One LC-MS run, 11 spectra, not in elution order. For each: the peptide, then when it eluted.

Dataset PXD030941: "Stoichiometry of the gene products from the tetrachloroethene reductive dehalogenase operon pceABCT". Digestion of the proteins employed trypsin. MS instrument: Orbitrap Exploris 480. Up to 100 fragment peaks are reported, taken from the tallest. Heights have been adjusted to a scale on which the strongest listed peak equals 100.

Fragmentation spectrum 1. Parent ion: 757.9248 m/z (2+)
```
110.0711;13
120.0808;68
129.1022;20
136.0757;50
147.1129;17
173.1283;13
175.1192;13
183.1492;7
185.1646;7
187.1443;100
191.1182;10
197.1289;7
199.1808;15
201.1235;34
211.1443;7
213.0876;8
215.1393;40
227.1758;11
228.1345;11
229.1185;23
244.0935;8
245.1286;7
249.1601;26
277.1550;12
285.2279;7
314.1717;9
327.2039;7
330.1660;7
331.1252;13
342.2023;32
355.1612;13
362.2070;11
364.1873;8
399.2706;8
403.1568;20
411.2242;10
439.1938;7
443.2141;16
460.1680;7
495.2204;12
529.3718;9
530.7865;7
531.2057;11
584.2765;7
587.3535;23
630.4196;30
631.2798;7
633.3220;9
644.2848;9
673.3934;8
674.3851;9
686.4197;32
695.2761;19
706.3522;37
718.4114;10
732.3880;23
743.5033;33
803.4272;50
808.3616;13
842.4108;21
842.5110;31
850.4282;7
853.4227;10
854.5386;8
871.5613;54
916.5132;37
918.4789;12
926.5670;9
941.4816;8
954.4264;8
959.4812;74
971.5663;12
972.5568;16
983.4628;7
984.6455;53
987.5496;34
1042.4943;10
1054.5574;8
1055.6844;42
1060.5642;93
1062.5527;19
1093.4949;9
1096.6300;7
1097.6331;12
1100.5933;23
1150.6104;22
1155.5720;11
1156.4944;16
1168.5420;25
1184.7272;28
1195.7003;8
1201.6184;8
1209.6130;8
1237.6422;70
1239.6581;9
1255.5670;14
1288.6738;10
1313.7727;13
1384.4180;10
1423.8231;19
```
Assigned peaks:
- y1 +K, 147.11
- y5, 529.37
- y6 +T, 630.42
- y7 +I, 743.50
- y8 +Q, 871.56
- y9 +L, 984.65
- y10 +A, 1055.68
- y11 +E, 1184.73
- y12 +E, 1313.77
- b3 +SNE, 331.13
- b4 +E, 460.17
- b5 +A, 531.21
- b6 +L, 644.28
- y1-18, 129.10
- y8-17, 854.54
Rank 1: SNEEALQITGLLVK (99%)
Eluted at 68.4 min

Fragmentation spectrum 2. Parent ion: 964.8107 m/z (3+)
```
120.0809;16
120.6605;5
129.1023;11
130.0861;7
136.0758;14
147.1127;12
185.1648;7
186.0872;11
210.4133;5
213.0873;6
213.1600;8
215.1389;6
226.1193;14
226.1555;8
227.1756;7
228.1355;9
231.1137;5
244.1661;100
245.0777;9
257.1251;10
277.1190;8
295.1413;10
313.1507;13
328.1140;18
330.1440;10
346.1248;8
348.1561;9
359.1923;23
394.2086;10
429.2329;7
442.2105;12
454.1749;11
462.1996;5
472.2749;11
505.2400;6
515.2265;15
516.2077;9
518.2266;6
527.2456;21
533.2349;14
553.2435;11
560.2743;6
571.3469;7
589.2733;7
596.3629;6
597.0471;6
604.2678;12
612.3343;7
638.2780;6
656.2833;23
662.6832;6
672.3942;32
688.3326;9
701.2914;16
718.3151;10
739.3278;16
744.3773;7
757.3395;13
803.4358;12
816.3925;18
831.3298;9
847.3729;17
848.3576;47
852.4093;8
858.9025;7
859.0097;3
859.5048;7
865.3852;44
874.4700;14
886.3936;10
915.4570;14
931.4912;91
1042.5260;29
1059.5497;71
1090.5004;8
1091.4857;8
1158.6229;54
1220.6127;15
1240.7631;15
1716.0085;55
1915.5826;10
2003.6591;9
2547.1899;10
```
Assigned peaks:
- y1 +K, 147.11
- y2 +P, 244.17
- y3 +D, 359.19
- y4 +L, 472.27
- y5 +V, 571.35
- y6 +T, 672.39
- y7 +M, 803.44
- y8 +A, 874.47
- y9 +G, 931.49
- y10 +Q, 1059.55
- y11 +V, 1158.62
- b2 +EF, 277.12
- b3 +A, 348.16
- b4 +N, 462.20
- b5 +A, 533.23
- b6 +A, 604.27
- b7 +N, 718.32
- b8 +F, 865.39
- b10 +PQ, 1090.50
- y1-18, 129.10
- y1-17, 130.09
- y2-18, 226.16
- y10-17, 1042.53
- b3-18, 330.14
- b5-18, 515.23
- b5-17, 516.21
- b7-17, 701.29
- b8-18, 847.37
- b8-17, 848.36
- a5, 505.24
- internal LV-28, 185.16
- internal AN, 186.09
- internal DP, 213.09
- internal LV, 213.16
- internal TL, 215.14
- internal PQ, 226.12
- internal VQ, 228.14
- internal DE, 245.08
- internal ANA, 257.13
- internal PQS-18, 295.14
- internal PQS, 313.15
- internal DET-18, 328.11
- internal DET, 346.12
- internal TVLD, 429.23
- internal PQSVD, 527.25
- Imm-F, 120.08
Rank 1: EFANAANFPQSVDETLVQGAMTVLDPK (99%)
Eluted at 78.3 min

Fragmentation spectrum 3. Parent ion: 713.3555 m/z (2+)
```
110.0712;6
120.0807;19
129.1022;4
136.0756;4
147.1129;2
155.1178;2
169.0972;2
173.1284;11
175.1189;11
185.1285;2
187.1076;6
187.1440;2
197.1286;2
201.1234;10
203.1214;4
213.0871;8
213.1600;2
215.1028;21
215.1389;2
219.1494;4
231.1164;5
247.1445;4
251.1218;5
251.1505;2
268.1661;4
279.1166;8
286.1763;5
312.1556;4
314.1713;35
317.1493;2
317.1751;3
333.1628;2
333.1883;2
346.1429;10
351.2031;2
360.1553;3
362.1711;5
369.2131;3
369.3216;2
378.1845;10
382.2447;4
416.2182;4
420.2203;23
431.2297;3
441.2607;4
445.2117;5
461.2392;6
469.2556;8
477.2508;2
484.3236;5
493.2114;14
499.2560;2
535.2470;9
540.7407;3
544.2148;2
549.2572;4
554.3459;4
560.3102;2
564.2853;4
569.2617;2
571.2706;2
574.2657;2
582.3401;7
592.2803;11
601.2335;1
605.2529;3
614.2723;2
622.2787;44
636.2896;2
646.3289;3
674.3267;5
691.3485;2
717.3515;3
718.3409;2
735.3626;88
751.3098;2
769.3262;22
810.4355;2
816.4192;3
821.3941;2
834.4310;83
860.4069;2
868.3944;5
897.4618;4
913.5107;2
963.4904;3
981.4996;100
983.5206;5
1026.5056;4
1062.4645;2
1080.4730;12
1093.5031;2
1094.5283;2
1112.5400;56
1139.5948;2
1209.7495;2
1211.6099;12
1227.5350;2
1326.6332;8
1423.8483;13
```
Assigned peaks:
- y1 +R, 175.12
- y3 +SA, 333.19
- y4 +S, 420.22
- y5 +D, 535.25
- y6 +S, 622.28
- y7 +I, 735.36
- y8 +V, 834.43
- y9 +F, 981.50
- y10 +M, 1112.54
- y11 +V, 1211.61
- y12 +D, 1326.63
- b2 +VD, 215.10
- b3 +V, 314.17
- b4 +M, 445.21
- b5 +F, 592.28
- b6 +V, 691.35
- y6-17, 605.25
- y7-18, 717.35
- y7-17, 718.34
- y8-18, 816.42
- y9-18, 963.49
- y10-18, 1094.53
- b5-18, 574.27
- a2, 187.11
- a3, 286.18
- a5, 564.29
- internal IS-28, 173.13
- internal IS, 201.12
- internal VM-28, 203.12
- internal VI, 213.16
- internal FV-28, 219.15
- internal VM, 231.12
- internal FV, 247.14
- internal MF-28, 251.12
- internal MF, 279.12
- internal DVM, 346.14
- internal VMF, 378.18
- internal VMFV, 477.25
- internal DVMF, 493.21
- Imm-F, 120.08
Rank 1: VDVMFVISDSSAR (99%)
Eluted at 65.9 min

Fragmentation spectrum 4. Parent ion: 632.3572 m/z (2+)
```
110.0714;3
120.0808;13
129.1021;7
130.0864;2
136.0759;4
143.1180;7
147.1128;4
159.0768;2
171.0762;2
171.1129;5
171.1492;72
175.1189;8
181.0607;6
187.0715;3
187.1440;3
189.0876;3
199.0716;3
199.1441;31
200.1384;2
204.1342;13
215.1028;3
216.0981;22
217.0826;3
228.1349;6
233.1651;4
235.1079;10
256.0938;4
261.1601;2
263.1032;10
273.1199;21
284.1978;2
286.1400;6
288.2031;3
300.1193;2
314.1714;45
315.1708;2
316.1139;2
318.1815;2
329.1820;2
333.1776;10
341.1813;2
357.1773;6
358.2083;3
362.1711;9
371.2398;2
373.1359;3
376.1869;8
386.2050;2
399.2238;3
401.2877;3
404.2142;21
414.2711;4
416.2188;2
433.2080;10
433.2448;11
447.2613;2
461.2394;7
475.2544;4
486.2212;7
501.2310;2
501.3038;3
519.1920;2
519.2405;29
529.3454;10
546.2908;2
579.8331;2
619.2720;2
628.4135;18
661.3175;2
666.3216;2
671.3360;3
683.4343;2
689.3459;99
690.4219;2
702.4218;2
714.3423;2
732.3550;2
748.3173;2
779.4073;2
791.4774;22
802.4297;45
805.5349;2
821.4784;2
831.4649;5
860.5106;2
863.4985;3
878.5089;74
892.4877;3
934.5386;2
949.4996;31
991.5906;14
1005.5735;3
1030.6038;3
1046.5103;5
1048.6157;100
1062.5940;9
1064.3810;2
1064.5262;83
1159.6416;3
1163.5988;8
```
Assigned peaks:
- y1 +R, 175.12
- y2 +L, 288.20
- y3 +I, 401.29
- y4 +Q, 529.35
- y5 +V, 628.41
- y6 +Y, 791.48
- y7 +S, 878.51
- y8 +L, 991.59
- y9 +G, 1048.62
- b2 +SQ, 216.10
- b3 +G, 273.12
- b4 +L, 386.21
- y9-18, 1030.60
- y10-17, 1159.64
- y10-18^2, 579.83
- b2-17, 199.07
- b3-17, 256.09
- b6-17, 619.27
- a4, 358.21
- Imm-Y, 136.08
Rank 1: SQGLSYVQILR (99%)
Probably co-isolated: VVDFIGIDAEGK, charge 2, m/z 631.84; its peaks: y1 147.11, b2 199.14, y2 204.13, b3 314.17, y3 333.18, y4 404.21, b4 461.24, y5 519.24, y7 689.35, y8 802.43, y9 949.50, y10 1064.53, y11 1163.60
Eluted at 61.8 min

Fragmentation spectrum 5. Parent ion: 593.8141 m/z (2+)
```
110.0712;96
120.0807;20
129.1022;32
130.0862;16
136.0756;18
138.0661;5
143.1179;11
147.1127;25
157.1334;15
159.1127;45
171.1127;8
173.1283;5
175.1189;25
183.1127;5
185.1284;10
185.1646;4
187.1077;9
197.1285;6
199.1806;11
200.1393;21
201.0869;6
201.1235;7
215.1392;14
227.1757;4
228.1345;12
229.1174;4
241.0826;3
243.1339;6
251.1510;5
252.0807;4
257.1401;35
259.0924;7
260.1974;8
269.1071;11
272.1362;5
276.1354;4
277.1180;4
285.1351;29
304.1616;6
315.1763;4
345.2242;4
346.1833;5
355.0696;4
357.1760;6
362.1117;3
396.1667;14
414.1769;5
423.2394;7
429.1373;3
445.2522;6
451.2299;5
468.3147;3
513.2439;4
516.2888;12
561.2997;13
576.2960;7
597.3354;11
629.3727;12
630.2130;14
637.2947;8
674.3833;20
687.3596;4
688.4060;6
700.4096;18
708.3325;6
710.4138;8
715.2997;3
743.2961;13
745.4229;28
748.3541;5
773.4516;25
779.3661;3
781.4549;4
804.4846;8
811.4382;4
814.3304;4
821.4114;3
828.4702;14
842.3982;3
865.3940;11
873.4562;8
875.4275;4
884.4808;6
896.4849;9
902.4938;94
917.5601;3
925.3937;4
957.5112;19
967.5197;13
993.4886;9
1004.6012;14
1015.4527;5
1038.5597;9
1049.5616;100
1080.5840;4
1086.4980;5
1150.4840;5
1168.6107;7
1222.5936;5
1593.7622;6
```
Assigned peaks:
- y1 +R, 175.12
- y3 +VA, 345.22
- y5 +SE, 561.30
- y6 +L, 674.38
- y7 +V, 773.45
- y8 +E, 902.49
- y9 +F, 1049.56
- b2 +HF, 285.14
- b3 +E, 414.18
- b4 +V, 513.24
- b7 +LSE, 842.40
- y8-18, 884.48
- b3-18, 396.17
- a2, 257.14
- internal VA-28, 143.12
- internal VA, 171.11
- internal LS-28, 173.13
- internal LS-18, 183.11
- internal LS, 201.12
- internal EV, 229.12
- internal FE, 277.12
- Imm-H, 110.07
- Imm-F, 120.08
Rank 1: HFEVLSEVAR (99%)
Probably co-isolated: MHC(+57.02)SNLAADALHEAIK, charge 3, m/z 594.29; its peaks: y1 147.11, y2 260.20, b2 269.11, b3 429.14, y5 597.34, b5 630.21, b6 743.30, y7 781.45, b7 814.33, y8 896.48, y9 967.52, y10 1038.56
Eluted at 54.0 min

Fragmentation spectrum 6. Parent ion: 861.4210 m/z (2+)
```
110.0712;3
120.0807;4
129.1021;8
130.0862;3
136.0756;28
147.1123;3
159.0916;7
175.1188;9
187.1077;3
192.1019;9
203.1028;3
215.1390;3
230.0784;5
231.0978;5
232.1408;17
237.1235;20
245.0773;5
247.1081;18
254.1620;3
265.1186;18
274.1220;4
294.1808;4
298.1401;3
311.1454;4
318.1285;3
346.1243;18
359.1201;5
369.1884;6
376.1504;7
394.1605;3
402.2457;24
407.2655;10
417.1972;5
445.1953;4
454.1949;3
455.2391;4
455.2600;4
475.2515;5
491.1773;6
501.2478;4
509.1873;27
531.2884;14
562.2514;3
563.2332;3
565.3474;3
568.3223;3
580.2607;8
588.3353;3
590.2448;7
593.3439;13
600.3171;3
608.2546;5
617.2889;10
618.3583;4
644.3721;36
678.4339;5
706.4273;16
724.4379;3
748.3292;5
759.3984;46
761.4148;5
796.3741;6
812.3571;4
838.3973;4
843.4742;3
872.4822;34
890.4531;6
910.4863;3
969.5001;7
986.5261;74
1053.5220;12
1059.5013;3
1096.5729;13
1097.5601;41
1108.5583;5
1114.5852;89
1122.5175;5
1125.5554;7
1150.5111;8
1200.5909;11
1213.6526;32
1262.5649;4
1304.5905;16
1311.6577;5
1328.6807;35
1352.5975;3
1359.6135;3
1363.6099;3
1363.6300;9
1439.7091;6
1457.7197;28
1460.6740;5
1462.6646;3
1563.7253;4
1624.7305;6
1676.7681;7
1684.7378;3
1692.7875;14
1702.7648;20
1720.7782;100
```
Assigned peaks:
- y1 +R, 175.12
- y2 +G, 232.14
- y4 +GI, 402.25
- y5 +E, 531.29
- y6 +L, 644.37
- y7 +D, 759.40
- y8 +L, 872.48
- y9 +N, 986.53
- y10 +Q, 1114.59
- y11 +V, 1213.65
- y12 +D, 1328.68
- y13 +E, 1457.72
- b2 +YT, 265.12
- b3 +E, 394.16
- b4 +D, 509.19
- b5 +V, 608.25
- y9-17, 969.50
- y10-18, 1096.57
- y10-17, 1097.56
- y12-17, 1311.66
- y13-18, 1439.71
- b2-18, 247.11
- b3-18, 376.15
- b4-18, 491.18
- b5-18, 590.24
- b12-18, 1359.61
- a2, 237.12
- a5, 580.26
- internal TE-28, 203.10
- internal TE, 231.10
- internal ED, 245.08
- internal TED, 346.12
- internal TEDV, 445.20
- internal VQNL, 455.26
- Imm-Y, 136.08
Rank 1: YTEDVQNLDLEGIGR (99%)
Eluted at 60.1 min

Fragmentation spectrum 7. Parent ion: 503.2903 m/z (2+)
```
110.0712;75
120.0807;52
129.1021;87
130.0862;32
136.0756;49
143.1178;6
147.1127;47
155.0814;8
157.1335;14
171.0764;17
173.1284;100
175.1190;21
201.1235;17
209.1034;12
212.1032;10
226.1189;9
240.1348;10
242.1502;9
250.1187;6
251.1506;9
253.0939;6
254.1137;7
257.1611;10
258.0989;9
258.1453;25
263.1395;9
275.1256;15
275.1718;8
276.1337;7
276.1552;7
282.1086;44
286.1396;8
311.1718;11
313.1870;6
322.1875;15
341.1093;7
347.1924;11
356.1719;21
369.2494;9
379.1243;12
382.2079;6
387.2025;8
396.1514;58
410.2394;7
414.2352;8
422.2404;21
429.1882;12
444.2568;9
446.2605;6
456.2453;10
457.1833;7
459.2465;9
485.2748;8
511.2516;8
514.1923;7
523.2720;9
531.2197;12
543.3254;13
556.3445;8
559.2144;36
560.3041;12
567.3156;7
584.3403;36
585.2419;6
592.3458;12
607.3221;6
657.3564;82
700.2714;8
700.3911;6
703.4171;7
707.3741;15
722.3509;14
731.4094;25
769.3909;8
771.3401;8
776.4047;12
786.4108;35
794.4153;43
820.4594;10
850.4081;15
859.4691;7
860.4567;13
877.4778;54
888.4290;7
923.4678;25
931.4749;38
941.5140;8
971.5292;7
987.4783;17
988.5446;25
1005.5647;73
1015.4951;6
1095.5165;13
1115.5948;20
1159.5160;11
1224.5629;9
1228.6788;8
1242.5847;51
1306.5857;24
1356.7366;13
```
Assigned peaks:
- y1 +K, 147.11
- y2 +Q, 275.17
- y3 +F, 422.24
- y5 +AV, 592.35
- y6 +D, 707.37
- y7 +L, 820.46
- y8 +G, 877.48
- b4, 414.24
- b5 +A, 485.27
- b6 +V, 584.34
- b7 +F, 731.41
- b8 +Q, 859.47
- y1-18, 129.10
- y1-17, 130.09
- y2-18, 257.16
- y2-17, 258.15
- y8-17, 860.46
- b6-17, 567.32
- a6, 556.34
- a7, 703.42
- internal GLD, 286.14
- Imm-F, 120.08
Rank 1: KGLDAVFQK (99%)
Eluted at 49.2 min

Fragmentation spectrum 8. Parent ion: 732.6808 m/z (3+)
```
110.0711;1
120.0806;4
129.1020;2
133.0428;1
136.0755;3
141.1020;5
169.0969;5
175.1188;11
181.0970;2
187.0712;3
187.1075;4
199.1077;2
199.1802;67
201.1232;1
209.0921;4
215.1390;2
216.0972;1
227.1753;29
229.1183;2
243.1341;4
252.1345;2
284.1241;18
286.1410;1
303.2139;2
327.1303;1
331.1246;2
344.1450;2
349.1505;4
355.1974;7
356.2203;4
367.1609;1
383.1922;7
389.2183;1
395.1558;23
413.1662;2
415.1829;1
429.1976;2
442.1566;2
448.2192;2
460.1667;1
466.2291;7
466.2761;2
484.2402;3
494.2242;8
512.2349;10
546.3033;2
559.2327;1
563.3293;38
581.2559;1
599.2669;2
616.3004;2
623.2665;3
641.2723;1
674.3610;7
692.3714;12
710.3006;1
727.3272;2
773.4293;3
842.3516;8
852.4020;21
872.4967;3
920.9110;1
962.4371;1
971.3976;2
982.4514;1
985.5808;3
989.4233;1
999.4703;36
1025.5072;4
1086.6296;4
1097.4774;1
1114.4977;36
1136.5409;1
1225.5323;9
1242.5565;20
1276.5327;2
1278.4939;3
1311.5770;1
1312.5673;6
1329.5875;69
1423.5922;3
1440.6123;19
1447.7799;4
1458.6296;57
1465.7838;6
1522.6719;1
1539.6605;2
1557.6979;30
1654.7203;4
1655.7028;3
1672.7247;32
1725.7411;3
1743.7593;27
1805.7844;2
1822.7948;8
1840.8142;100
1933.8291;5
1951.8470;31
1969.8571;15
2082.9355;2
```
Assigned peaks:
- y1 +R, 175.12
- y2 +K, 303.21
- y3 +Y, 466.28
- y4 +P, 563.33
- y5 +E, 692.37
- y6 +C(+57.02), 852.40
- y7 +F, 999.47
- y8 +D, 1114.50
- y9 +Q, 1242.56
- y10 +S, 1329.59
- y11 +E, 1458.63
- y12 +V, 1557.70
- y13 +D, 1672.72
- y14 +A, 1743.76
- y15 +P, 1840.81
- y15^2, 920.91
- y16 +E, 1969.86
- y17 +I, 2082.94
- b2 +LI, 227.18
- b3 +E, 356.22
- y4-17, 546.30
- y5-18, 674.36
- y7-17, 982.45
- y8-17, 1097.48
- y9-17, 1225.53
- y10-18, 1311.58
- y10-17, 1312.57
- y11-18, 1440.61
- y13-18, 1654.72
- y13-17, 1655.70
- y14-18, 1725.74
- y15-18, 1822.79
- y16-18, 1951.85
- a2, 199.18
- internal PA-28, 141.10
- internal PA, 169.10
- internal AD, 187.07
- internal VE-28, 201.12
- internal IE-28, 215.14
- internal SQ, 216.10
- internal VE, 229.12
- internal IE, 243.13
- internal PAD, 284.12
- internal ADV, 286.14
- internal SQD, 331.12
- internal DVE, 344.15
- internal PADV, 383.19
- internal PYK, 389.22
- internal EPAD, 413.17
- internal ADVE, 415.18
- internal ESQD, 460.17
- internal PADVE, 512.23
- internal PADVES, 599.27
- Imm-F, 120.08
- Imm-C(cam), 133.04
- Imm-Y, 136.08
Rank 1: LIEPADVESQDFC(+57.02)EPYKR (99%)
Eluted at 56.4 min

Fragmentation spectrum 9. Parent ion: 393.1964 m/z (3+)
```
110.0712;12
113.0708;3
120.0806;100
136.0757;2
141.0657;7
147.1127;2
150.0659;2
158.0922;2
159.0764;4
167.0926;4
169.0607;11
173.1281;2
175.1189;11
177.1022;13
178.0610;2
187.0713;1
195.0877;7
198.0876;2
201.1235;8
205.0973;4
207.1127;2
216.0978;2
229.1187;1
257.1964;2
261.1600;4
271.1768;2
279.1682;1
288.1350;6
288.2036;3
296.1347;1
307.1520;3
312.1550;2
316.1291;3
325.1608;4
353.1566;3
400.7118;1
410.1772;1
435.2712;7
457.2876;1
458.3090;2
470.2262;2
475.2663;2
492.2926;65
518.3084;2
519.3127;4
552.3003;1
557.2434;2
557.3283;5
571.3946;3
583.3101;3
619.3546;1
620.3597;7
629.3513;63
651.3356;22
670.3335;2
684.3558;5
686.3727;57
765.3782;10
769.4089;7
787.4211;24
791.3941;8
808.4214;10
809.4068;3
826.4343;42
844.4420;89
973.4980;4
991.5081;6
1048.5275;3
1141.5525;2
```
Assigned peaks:
- y1 +R, 175.12
- y2 +L, 288.20
- y3 +F, 435.27
- y4 +G, 492.29
- y5 +H, 629.35
- y6 +G, 686.37
- y7 +T, 787.42
- y8 +G, 844.44
- y9 +F, 991.51
- y10 +G, 1048.53
- b2 +EG, 187.07
- y1-17, 158.09
- y2-17, 271.18
- y4-17, 475.27
- y7-18, 769.41
- y8-18, 826.43
- y9-18, 973.50
- b2-18, 169.06
- b3-18, 316.13
- a2, 159.08
- internal GH-28, 167.09
- internal GF-28, 177.10
- internal GH, 195.09
- internal GTG-18, 198.09
- internal GF, 205.10
- internal GTG, 216.10
- internal FL, 261.16
- internal TGH, 296.13
- internal GTGH, 353.16
- Imm-H, 110.07
- Imm-F, 120.08
Rank 1: EGFGTGHGFLR (99%)
Eluted at 51.8 min

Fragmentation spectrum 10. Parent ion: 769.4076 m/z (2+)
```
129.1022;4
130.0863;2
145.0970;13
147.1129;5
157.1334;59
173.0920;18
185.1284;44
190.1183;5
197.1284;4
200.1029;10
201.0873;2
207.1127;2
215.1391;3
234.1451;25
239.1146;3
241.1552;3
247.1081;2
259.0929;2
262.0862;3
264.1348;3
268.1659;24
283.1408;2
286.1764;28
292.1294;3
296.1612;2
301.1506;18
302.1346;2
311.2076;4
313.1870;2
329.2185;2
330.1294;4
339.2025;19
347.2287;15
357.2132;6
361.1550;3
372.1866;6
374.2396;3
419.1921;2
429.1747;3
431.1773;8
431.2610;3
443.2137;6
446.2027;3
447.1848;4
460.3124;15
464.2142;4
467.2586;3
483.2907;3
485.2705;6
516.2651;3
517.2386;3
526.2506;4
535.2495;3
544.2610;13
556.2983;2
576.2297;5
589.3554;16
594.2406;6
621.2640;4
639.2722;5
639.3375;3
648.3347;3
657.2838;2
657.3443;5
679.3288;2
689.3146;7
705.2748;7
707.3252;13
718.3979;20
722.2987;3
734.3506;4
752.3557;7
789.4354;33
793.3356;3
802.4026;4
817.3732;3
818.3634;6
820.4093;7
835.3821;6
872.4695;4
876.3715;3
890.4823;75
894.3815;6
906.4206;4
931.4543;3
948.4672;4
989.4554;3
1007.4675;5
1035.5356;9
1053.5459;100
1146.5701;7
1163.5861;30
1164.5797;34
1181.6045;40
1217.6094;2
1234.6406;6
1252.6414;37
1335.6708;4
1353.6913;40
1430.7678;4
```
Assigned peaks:
- y1 +K, 147.11
- y2 +S, 234.15
- y3 +I, 347.23
- y4 +L, 460.31
- y5 +E, 589.36
- y6 +E, 718.40
- y7 +A, 789.44
- y8 +T, 890.48
- y9 +Y, 1053.55
- y10 +Q, 1181.60
- y11 +A, 1252.64
- y12 +T, 1353.69
- b2 +AI, 185.13
- b3 +T, 286.18
- b4 +A, 357.21
- b5 +Q, 485.27
- b6 +Y, 648.33
- y1-18, 129.10
- y1-17, 130.09
- y3-18, 329.22
- y8-18, 872.47
- y9-18, 1035.54
- y10-18, 1163.59
- y10-17, 1164.58
- y11-18, 1234.64
- y12-18, 1335.67
- b3-18, 268.17
- b4-18, 339.20
- b5-18, 467.26
- b8-18, 802.40
- b9-18, 931.45
- a2, 157.13
- internal TA-28, 145.10
- internal TA, 173.09
- internal IT-18, 197.13
- internal AQ, 200.10
- internal AE, 201.09
- internal IT, 215.14
- internal EE, 259.09
- internal QY-28, 264.13
- internal TAQ-18, 283.14
- internal QY, 292.13
- internal TAQ, 301.15
- internal TAE, 302.13
- internal AEE, 330.13
- internal TAEE, 431.18
- internal AEEL, 443.21
- internal TAQY, 464.21
Rank 1: AITAQYTAEELISK (99%)
Eluted at 59.7 min

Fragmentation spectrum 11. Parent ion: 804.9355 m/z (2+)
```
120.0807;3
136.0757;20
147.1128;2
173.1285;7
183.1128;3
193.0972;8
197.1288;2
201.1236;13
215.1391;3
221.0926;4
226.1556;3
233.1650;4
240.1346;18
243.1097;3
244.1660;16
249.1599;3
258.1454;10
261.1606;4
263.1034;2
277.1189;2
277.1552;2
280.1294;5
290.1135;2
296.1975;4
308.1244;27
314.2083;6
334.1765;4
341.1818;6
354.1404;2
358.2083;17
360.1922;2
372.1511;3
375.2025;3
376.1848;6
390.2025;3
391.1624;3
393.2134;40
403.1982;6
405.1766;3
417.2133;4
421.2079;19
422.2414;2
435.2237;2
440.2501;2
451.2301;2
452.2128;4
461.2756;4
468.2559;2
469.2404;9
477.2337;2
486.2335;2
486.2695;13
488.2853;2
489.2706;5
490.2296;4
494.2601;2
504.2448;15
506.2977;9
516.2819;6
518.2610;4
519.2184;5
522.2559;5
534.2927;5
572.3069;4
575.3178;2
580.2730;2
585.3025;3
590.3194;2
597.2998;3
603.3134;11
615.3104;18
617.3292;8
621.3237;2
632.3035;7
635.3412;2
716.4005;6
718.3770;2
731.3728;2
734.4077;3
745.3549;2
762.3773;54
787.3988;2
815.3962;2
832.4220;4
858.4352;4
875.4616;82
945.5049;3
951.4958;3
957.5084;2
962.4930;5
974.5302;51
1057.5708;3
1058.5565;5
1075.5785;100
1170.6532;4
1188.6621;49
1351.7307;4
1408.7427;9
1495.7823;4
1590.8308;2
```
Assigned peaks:
- y1 +K, 147.11
- y2 +P, 244.17
- y3 +N, 358.21
- y4 +Q, 486.27
- y5 +E, 615.31
- y6 +F, 762.38
- y7 +L, 875.46
- y8 +V, 974.53
- y9 +T, 1075.58
- y10 +L, 1188.66
- y11 +Y, 1351.73
- y12 +G, 1408.74
- y13 +S, 1495.78
- b2 +LS, 201.12
- b3 +G, 258.15
- b4 +Y, 421.21
- b5 +L, 534.29
- b6 +T, 635.34
- b7 +V, 734.41
- y2-18, 226.16
- y3-17, 341.18
- y4-18, 468.26
- y4-17, 469.24
- y5-18, 597.30
- y6-17, 745.35
- y7-17, 858.44
- y8-17, 957.51
- y9-18, 1057.57
- y9-17, 1058.56
- y10-18, 1170.65
- b2-18, 183.11
- b3-18, 240.13
- b4-18, 403.20
- b5-18, 516.28
- b6-18, 617.33
- b7-18, 716.40
- a2, 173.13
- a4, 393.21
- a5, 506.30
- internal GY-28, 193.10
- internal LT-18, 197.13
- internal LT, 215.14
- internal GY, 221.09
- internal LF-28, 233.17
- internal QN, 243.11
- internal YL-28, 249.16
- internal LF, 261.16
- internal FE, 277.12
- internal YL, 277.16
- internal SGY-18, 290.11
- internal LTV-18, 296.20
- internal SGY, 308.12
- internal LTV, 314.21
- internal GYL, 334.18
- internal EQN-18, 354.14
- internal EQN, 372.15
- internal LFE, 390.20
- internal FEQ, 405.18
- internal GYLT, 435.22
- internal TVLF, 461.28
- internal VLFE, 489.27
- internal LFEQ, 518.26
- internal FEQN, 519.22
- Imm-F, 120.08
- Imm-Y, 136.08
Rank 1: LSGYLTVLFEQNPK (99%)
Eluted at 70.9 min